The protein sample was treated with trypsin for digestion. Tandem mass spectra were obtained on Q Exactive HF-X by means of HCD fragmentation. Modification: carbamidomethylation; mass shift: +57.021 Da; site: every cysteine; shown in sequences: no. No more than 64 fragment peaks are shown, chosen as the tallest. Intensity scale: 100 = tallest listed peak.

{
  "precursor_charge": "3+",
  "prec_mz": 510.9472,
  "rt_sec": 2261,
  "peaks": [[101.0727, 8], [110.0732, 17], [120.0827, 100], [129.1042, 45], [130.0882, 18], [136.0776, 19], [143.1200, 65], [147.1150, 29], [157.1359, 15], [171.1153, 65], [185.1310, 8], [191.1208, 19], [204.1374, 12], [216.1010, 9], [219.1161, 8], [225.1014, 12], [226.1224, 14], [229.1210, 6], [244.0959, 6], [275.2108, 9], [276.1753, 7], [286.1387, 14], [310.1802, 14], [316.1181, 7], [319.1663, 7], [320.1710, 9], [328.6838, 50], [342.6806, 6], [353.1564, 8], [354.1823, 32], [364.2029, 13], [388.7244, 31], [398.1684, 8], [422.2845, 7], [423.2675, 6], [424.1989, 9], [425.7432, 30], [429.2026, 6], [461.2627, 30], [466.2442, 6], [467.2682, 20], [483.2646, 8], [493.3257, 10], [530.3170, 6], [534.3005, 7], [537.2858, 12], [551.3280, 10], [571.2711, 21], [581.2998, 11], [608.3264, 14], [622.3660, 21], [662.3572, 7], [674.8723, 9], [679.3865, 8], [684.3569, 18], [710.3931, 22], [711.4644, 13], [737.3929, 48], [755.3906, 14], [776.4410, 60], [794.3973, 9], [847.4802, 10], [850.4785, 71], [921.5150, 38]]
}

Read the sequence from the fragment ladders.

With m/z 510.9472 and charge 3+, the precursor has a neutral mass of 1529.820 Da.

Reading from the C-terminal end, the y series starts at water plus a proton (19.018):
y1 147.1150: +128.0972 = K
y2 310.1802: +163.0652 = Y
y3 423.2675: +113.0873 = L/I
y4 551.3280: +128.0605 = Q
y5 679.3865: +128.0585 = Q
y6 776.4410: +97.0545 = P
y7 847.4802: +71.0392 = A
Between the last y ion and the whole peptide (MH+): 683.35 = an unread stretch

Take a proton (1.007) as the start and read the b series from the N-terminus:
b2 219.1161: +218.1088 = possibly A + F
b? 571.2711: +352.1550 = an unread stretch
b? 684.3569: +113.0858 = L/I
b? 755.3906: +71.0337 = A

So far the sequence reads <gap 218.1088><gap 352.1550>LAPQQLYK, with masses in place of the unread parts. I and L are not distinguished.

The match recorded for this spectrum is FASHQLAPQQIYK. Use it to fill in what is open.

Gap 218.1088 -> FA (218.106)
Gap 352.1550 -> SHQ (352.150)
The whole peptide comes to 1529.799 Da, against 1529.820 measured.

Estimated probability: 99%
Peak labels: 147.1150 -> y1; 310.1802 -> y2; 423.2675 -> y3; 551.3280 -> y4; 679.3865 -> y5; 776.4410 -> y6; 388.7244 -> y6^2+; 847.4802 -> y7; 219.1161 -> b2; 571.2711 -> b5; 286.1387 -> b5^2+; 684.3569 -> b6; 342.6806 -> b6^2+; 755.3906 -> b7; 129.1042 -> y1-H2O; 130.0882 -> y1-NH3; 534.3005 -> y4-NH3; 662.3572 -> y5-NH3; 191.1208 -> a2; 354.1823 -> int PQQ; 424.1989 -> int ASHQ; 466.2442 -> int SHQL; 467.2682 -> int PQQI; 101.0727 -> Q immonium; 110.0732 -> H immonium; 120.0827 -> F immonium; 136.0776 -> Y immonium
Likely interfering peptide: VALDEAFKK (2+, m/z 510.80): 171.1153 -> b2; 275.2108 -> y2; 422.2845 -> y3; 622.3660 -> y5; 737.3929 -> y6; 850.4785 -> y7; 921.5150 -> y8